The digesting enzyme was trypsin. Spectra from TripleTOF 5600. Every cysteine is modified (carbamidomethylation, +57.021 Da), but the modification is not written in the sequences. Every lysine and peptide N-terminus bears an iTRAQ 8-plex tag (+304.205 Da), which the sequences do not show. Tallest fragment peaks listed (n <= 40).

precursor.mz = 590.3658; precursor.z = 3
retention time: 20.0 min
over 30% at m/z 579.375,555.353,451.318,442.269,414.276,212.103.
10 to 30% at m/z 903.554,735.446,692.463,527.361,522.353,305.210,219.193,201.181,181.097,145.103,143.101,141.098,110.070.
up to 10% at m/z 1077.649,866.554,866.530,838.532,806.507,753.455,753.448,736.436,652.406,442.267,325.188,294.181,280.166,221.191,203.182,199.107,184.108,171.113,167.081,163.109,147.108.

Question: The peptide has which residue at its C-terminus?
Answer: Lysine, written K.

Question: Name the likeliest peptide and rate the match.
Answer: HLPTLPNLGAK
Confidence: 0.99

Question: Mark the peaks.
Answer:
110.07 Imm-H
171.11 int LG
181.10 int PT-18
184.11 int PN-28
199.11 int PT
212.10 int PN
305.21 cleaved tag
325.19 int LPN
414.28 a1
442.27 b1
451.32 y1
522.35 y2
527.36 a2
555.35 b2
579.38 y3
652.41 b3
692.46 y4
735.45 b4-18
753.46 b4
806.51 y5
866.53 b5
903.55 y6

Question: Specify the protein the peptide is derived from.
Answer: Lipoxygenase (Ahy_A09g045487, A0A445BMH5), residues 97 to 107; number of other genes with the same peptide: 3.

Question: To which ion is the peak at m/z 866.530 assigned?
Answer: At m/z 866.530 the ion is b5, which denotes the first 5 residues (HLPTL), charge 1+.

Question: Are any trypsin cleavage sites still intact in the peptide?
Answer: None.